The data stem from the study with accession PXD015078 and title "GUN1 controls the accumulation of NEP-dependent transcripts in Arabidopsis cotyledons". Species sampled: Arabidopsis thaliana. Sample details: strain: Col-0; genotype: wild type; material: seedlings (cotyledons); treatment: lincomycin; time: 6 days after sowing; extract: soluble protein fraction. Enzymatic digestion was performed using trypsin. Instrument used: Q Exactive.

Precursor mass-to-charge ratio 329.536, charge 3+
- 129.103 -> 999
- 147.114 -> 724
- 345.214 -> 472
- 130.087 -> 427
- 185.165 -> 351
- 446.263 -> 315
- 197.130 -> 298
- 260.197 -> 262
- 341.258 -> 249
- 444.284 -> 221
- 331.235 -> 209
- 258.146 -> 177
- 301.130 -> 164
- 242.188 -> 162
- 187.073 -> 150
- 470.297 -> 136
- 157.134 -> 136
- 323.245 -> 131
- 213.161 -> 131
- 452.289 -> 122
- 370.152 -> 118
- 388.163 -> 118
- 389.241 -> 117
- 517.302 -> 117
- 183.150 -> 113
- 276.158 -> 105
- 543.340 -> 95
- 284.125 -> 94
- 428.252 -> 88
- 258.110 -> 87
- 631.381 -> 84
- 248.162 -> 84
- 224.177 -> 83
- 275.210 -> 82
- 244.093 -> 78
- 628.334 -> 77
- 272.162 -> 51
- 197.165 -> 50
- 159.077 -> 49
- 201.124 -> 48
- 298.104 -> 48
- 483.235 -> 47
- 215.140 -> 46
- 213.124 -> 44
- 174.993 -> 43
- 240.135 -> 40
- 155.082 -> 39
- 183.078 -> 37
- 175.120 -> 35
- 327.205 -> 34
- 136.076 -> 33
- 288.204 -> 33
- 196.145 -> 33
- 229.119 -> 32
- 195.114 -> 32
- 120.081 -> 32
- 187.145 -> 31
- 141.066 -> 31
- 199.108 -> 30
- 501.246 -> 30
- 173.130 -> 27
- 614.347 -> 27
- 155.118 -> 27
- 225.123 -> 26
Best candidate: KLVEADALK
Certainty: near certain
Modifications: none; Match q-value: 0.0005; Residues whose order the peaks leave open: K1-L2
Assigned peaks: 129.103 y_1-H2O, 147.114 y_1, 130.087 y_1-NH3, 446.263 y_4, 260.197 y_2, 341.258 b_3, 331.235 y_3, 242.188 b_2, 470.297 b_4, 323.245 b_3-H2O, 452.289 b_4-H2O, 517.302 y_5, 428.252 y_4-H2O, 258.110 ADA internal, 224.177 b_2-H2O, 628.334 y_6-H2O